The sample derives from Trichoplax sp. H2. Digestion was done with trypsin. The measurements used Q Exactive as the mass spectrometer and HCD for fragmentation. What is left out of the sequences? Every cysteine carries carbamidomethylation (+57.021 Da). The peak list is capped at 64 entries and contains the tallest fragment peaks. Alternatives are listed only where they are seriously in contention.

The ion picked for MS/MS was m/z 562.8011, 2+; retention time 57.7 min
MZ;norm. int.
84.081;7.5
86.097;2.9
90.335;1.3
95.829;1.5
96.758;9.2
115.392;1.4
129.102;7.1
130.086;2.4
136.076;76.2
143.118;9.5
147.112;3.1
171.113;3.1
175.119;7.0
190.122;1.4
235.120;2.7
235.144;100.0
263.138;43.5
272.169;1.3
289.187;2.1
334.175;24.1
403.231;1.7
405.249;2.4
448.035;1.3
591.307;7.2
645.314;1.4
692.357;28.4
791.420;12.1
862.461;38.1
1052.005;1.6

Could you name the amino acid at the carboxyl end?
K, lysine.

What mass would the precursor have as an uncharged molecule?
A neutral mass of 1123.588 Da follows from (m/z − 1.00728) × 2.

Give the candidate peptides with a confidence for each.
1. YVAVTSTNAAK (confidence 99%)

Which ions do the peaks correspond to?
235.14 a2 | 136.08 imm. Y | 263.14 b2 | 862.46 y9 | 692.36 y7 | 334.18 b3 | 791.42 y8 | 143.12 internal VA-CO | 84.08 imm. K-NH3 | 591.31 y6 | 129.10 y1-H2O | 147.11 y1 | 171.11 internal VA | 130.09 y1-NH3 | 289.19 y3 | 403.23 y4

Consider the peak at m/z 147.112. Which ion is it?
What appears at m/z 147.112 is y1, namely the last residue (K), charge 1+.

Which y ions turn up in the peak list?
y1, y3, y4, y6, y7, y8 and y9.

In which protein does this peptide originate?
dihydropyrimidinase (TRIADDRAFT_63495, B3RL36, Trichoplax adhaerens), residues 433 to 443.